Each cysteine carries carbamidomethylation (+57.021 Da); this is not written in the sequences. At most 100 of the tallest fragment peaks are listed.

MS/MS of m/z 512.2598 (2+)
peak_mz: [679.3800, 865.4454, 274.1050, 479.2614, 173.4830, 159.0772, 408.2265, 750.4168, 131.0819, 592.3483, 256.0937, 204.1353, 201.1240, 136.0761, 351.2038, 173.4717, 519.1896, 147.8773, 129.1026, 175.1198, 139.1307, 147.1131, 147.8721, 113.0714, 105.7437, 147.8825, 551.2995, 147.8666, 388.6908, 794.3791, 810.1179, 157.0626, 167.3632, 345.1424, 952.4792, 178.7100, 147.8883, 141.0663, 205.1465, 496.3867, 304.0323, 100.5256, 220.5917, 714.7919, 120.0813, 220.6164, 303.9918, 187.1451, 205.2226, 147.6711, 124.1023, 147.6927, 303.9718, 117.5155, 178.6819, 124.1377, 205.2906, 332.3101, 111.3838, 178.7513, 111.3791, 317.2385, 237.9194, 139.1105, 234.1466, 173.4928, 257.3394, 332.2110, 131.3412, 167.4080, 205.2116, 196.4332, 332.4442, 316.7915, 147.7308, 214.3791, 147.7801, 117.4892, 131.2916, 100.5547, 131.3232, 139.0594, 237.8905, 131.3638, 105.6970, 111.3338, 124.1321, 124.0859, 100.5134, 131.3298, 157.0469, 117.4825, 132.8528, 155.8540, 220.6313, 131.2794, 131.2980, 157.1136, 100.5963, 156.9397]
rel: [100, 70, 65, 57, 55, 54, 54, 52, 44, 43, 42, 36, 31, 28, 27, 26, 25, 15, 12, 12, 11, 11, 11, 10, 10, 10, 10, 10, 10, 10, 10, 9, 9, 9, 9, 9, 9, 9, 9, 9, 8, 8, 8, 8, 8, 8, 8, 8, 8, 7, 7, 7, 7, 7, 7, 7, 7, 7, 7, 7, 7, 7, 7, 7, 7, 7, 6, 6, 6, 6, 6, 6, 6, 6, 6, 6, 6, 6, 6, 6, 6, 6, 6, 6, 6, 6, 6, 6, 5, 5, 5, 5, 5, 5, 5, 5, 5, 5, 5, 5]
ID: ASDASLAGFGK (99%)
Chemical formula: C44H70N12O16
Theoretical neutral mass: 1022.5033 Da
Precursor mass error: +1.7 ppm
Explained intensity: 52%
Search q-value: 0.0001
From protein: Peptidase, M23/M37 family (DVU_1851, Q72AY9)
Protein positions: 112-122
Organism: Nitratidesulfovibrio vulgaris
Residues the ladder does not order: none
Annotated peaks: 120.0813 (imm. F), 129.1026 (y1-H2O), 131.0819 (a2), 141.0663 (b2-H2O), 147.1131 (y1), 159.0772 (b2), 201.1240 (internal SL), 204.1353 (y2), 256.0937 (b3-H2O), 274.1050 (b3), 345.1424 (b4), 351.2038 (y3), 408.2265 (y4), 479.2614 (y5), 592.3483 (y6), 679.3800 (y7), 750.4168 (y8), 865.4454 (y9), 952.4792 (y10)

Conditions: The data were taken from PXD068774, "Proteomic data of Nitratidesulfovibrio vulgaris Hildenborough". Sampled organism(s): Nitratidesulfovibrio vulgaris str. Hildenborough. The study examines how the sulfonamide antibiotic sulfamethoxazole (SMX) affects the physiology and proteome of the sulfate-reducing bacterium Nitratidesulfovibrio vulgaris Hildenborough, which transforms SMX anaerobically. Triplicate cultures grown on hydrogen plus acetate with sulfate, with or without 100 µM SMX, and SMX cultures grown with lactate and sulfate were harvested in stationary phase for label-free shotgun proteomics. The sample: strain: Hildenborough DSM 644; material: whole cell pellet; treatment: no sulfamethoxazole; dose: 0 µM; medium: hydrogen, acetate, sulfate; time: day 31, late stationary phase; extract: tryptic digest of crude extract. Proteins were cut into peptides with trypsin. Instrument and fragmentation method: Orbitrap Fusion, HCD.